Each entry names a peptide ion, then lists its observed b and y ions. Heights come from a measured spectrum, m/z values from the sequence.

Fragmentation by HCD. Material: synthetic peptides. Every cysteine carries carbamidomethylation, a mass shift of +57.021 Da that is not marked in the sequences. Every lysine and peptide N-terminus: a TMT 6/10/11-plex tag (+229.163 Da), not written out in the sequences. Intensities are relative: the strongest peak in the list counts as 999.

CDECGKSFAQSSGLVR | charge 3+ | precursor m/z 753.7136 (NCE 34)
175.119 999 y1
274.187 60 y2
390.201 180 b1
444.293 60 y4
505.228 629 b2
531.325 100 y5
604.794 320 b6^2+
618.357 150 y6
634.270 190 b3
648.310 240 b7^2+
704.909 90 y11^2+
721.844 320 b8^2+
733.420 160 y12^2+
746.416 130 y7
757.363 400 b9^2+
794.301 70 b4
813.435 220 y13^2+
817.453 250 y8
821.392 270 b10^2+
864.908 160 b11^2+
877.956 589 y14^2+
908.424 100 b12^2+
935.470 150 y15^2+
936.935 500 b13^2+
964.521 120 y9
993.477 360 b14^2+
1043.011 410 b15^2+

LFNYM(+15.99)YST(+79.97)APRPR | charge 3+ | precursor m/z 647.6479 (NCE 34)
175.119 100 y1
263.166 829 y4^2+
272.172 240 y2
298.685 999 y5^2+
343.254 130 b1
428.273 10 y3
432.708 20 y7^2+
490.323 80 b2
514.240 80 y8^2+
525.326 150 y4
596.363 90 y5
604.366 519 b3
669.289 10 y10^2+
767.429 360 b4
777.377 40 y6
864.409 30 y7
914.464 150 b5
1027.472 90 y8
1077.528 30 b6

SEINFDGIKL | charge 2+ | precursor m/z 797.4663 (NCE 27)
317.202 120 b1
446.245 290 b2
489.360 240 y2
559.329 190 b3
659.465 999 y4
673.372 120 b4
731.919 629 b9^2+
774.492 150 y5
820.440 90 b5
921.561 70 y6
935.467 789 b6
1035.604 140 y7
1105.573 60 b8
1148.688 80 y8
1277.730 40 y9

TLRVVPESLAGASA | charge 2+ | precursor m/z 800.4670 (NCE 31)
177.087 260 y2
248.124 50 y3
305.146 30 y4
331.218 30 b1
376.183 50 y5
444.302 20 b2
512.821 130 b7^2+
556.337 170 b8^2+
612.879 340 b9^2+
648.398 549 b10^2+
676.909 999 b11^2+
712.427 739 b12^2+
755.943 360 b13^2+
798.540 230 b5
802.394 80 y9
1024.635 60 b7
1111.667 60 b8
1224.751 70 b9
1295.788 70 b10
1352.810 40 b11
1423.847 20 b12

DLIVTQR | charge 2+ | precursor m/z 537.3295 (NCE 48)
175.119 579 y1
303.178 120 y2
345.197 799 b1
365.235 260 y6^2+
404.225 80 y3
458.281 999 b2
503.294 90 y4
571.365 639 b3
616.378 60 y5
670.434 140 b4
729.462 190 y6
771.481 20 b5

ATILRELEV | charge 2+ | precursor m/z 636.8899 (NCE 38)
118.086 70 y1
247.129 70 y2
301.207 450 b1
360.213 20 y3
392.766 539 b5^2+
402.255 320 b2
457.287 440 b6^2+
513.829 270 b7^2+
515.339 799 b3
578.350 999 b8^2+
628.423 519 b4
758.441 100 y6
784.524 20 b5
871.525 110 y7
972.572 290 y8
1026.651 20 b7

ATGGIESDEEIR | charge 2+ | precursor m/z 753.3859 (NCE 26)
175.119 370 y1
288.203 989 y2
301.207 330 b1
402.255 170 b2
417.246 200 y3
459.276 70 b3
516.298 60 b4
546.288 999 y4
629.382 150 b5
661.315 30 y5
748.347 280 y6
758.425 330 b6
845.457 80 b7
877.390 80 y7
960.484 869 b8
990.474 30 y8
1047.495 50 y9
1089.526 210 b9
1104.517 160 y10
1205.564 270 y11
1218.569 719 b10
1331.653 200 b11

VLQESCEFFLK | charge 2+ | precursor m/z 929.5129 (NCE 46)
329.239 999 b1
376.276 400 y1
442.323 480 b2
489.360 180 y2
570.381 320 b3
636.428 90 y3
699.424 190 b4
783.497 50 y4
786.456 100 b5
946.487 60 b6
1075.529 100 b7
1222.598 20 b8

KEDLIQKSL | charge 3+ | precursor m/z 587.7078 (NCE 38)
219.134 10 y2
294.218 30 b1^2+
358.739 80 b2^2+
416.252 999 b3^2+
472.794 220 b4^2+
529.337 170 b5^2+
576.392 120 y3
593.366 130 b6^2+
704.450 170 y4
817.534 90 y5
831.498 60 b3
930.619 150 y6
944.582 30 b4
1045.646 20 y7
1057.666 30 b5
1174.688 10 y8
1185.724 20 b6

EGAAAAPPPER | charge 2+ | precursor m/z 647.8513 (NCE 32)
175.119 545 y1
359.213 182 b1
487.271 91 b3
558.308 182 b4
595.320 454 y5
629.346 363 b5
666.357 91 y6
700.383 999 b6
737.394 91 y7
808.431 91 y8
936.490 272 y10
1120.584 91 b10

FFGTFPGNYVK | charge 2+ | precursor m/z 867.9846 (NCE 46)
376.276 619 y1
377.239 999 b1
475.344 220 y2
524.307 370 b2
581.328 579 b3
682.376 440 b4
752.450 40 y4
809.472 50 y5
829.445 130 b5
906.525 140 y6
983.519 20 b7
1053.593 20 y7
1097.562 30 b8

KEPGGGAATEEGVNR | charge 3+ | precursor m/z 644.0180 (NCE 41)
175.119 490 y1
289.162 80 y2
294.218 170 b1^2+
358.739 739 b2^2+
388.230 30 y3
407.265 150 b3^2+
435.776 190 b4^2+
445.252 669 y4
464.287 160 b5^2+
492.798 370 b6^2+
528.316 649 b7^2+
563.835 709 b8^2+
574.294 410 y5
587.428 180 b1
607.792 60 y13^2+
614.359 539 b9^2+
678.880 629 b10^2+
703.337 170 y6
716.471 200 b2
743.401 480 b11^2+
771.912 599 b12^2+
804.385 260 y7
821.446 60 b13^2+
875.422 210 y8
878.468 170 b14^2+
946.459 90 y9
1003.480 120 y10
1055.625 90 b7
1060.502 140 y11
1117.523 240 y12
1126.662 70 b8
1214.576 999 y13
1343.619 200 y14

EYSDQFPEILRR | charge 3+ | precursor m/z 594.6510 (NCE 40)
166.114 10 y2^2+
175.119 579 y1
279.198 120 y4^2+
331.220 100 y2
359.213 260 b1
392.245 280 y6^2+
444.304 50 y3
465.780 60 y7^2+
522.276 250 b2
529.809 170 y8^2+
557.388 50 y4
609.308 180 b3
686.431 60 y5
712.370 50 y11^2+
724.335 999 b4
783.484 260 y6
852.394 380 b5
930.552 30 y7
999.462 70 b6

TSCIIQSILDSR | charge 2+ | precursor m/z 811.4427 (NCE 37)
175.119 90 y1
262.151 999 y2
331.218 100 b1
377.178 40 y3
418.250 50 b2
490.262 20 y4
578.281 140 b3
603.346 10 y5
690.378 50 y6
691.365 220 b4
804.449 170 b5
818.437 40 y7
931.521 60 y8
932.507 130 b6
1019.539 90 b7
1044.605 30 y9
1132.623 40 b8
1204.635 30 y10
1245.707 20 b9
1291.667 60 y11
1360.734 140 b10